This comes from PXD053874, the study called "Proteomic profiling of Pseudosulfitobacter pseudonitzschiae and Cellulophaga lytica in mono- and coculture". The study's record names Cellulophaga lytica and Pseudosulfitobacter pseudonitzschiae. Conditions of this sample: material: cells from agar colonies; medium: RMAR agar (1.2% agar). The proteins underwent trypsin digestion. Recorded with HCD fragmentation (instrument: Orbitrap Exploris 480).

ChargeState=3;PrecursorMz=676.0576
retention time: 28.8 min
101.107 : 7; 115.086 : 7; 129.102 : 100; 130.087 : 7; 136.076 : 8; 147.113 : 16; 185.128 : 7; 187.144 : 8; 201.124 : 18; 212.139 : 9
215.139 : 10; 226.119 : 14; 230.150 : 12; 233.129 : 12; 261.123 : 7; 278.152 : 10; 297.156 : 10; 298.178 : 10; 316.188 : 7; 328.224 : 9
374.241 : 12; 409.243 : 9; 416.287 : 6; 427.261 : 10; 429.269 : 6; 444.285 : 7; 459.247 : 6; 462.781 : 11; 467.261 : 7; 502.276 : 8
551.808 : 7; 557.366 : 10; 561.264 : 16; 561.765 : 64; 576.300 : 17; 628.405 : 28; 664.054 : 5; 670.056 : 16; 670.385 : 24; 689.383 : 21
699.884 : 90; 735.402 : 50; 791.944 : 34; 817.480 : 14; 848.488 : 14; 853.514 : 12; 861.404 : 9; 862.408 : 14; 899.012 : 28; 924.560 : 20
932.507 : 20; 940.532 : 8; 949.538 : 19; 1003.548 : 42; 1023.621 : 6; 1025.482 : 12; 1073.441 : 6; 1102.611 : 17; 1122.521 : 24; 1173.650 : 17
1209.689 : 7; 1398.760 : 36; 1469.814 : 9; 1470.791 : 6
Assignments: y1 +K at 147.11; y3 +NL at 374.24; y5 +SD at 576.30; y6 +L at 689.38; y7 +K at 817.48; y7^2 at 409.24; y8 +D at 932.51; y9 +A at 1003.55; y9^2 at 502.28; y10 +V at 1102.61; y10^2 at 551.81; y11 +A at 1173.65; y13 +PQ at 1398.76; y13^2 at 699.88; y14^2 +A at 735.40; y15^2 +I at 791.94; y16^2 +I at 848.49; y17^2 +T at 899.01; y18^2 +T at 949.54; b2 +KT at 230.15; b4 +TI at 444.29; b5 +I at 557.37; b6 +A at 628.41; b8 +PQ at 853.51; b8^2 at 427.26; b9 +A at 924.56; b9^2 at 462.78; b10 +V at 1023.62; b12 +AD at 1209.69; b18^2 at 940.53; y1-H2O at 129.10; y1-NH3 at 130.09; b2-H2O at 212.14; a1 at 101.11; a4 at 416.29; prec-H2O^3 at 670.06; prec-NH3^3 at 670.39; int IA at 185.13; int TI-CO at 187.14; int LS at 201.12; int TI at 215.14; int PQ at 226.12; int APQ at 297.16; int TTI-H2O at 298.18; int TTI at 316.19; int TII at 328.22; int TTII at 429.27; int PQAVA at 467.26
Call: KTTIIAPQAVADKLSDNLK (99%)
PTMs: none; Elemental formula: C89H156N24O29; Precursor mass error: +2.0 ppm; Matched intensity: 80%; Backbone bonds with an ion: 15 of 18; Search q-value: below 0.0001; From protein: Putative metal-dependent hydrolase (Celly_2704, F0RAF8); Position in protein: 103-121